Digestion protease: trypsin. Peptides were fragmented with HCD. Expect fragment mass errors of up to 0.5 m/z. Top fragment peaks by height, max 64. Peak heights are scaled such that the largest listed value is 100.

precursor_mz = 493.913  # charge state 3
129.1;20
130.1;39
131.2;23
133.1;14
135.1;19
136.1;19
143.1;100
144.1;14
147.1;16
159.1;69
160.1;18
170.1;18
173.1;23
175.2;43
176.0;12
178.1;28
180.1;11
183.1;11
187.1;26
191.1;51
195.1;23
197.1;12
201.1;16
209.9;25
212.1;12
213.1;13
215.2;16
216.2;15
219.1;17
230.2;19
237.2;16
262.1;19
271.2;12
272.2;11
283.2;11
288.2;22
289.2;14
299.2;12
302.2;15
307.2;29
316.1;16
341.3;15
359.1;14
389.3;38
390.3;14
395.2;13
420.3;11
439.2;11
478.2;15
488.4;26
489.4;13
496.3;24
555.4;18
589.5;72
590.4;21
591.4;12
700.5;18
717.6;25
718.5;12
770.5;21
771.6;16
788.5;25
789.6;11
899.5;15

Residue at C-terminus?
R (arginine).

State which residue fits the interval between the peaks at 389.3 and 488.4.
A residue mass of 99.1, that of valine (V), matches the observed gap of 99.1.

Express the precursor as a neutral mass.
Evaluating 3 × (m/z − 1.00728) gives 1478.717 Da.

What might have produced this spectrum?
SMSAWEAQTVTLR
Estimated probability: 99%

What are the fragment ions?
159.1: W immonium | 175.2: y1 | 191.1: a2 | 201.1: b2-H2O | 219.1: b2 | 288.2: y2 or b3-H2O | 389.3: y3 | 390.3: y3 iso1 | 488.4: y4 | 589.5: y5 | 590.4: y5 iso1 | 788.5: y7 | 789.6: y7 iso1

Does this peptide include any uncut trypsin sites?
No missed cleavages.

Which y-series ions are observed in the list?
y1, y3, y4, y5 and y7.

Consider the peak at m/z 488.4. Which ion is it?
The peak at m/z 488.4 is assigned to y4, which represents the last 4 residues (VTLR), charge 1+.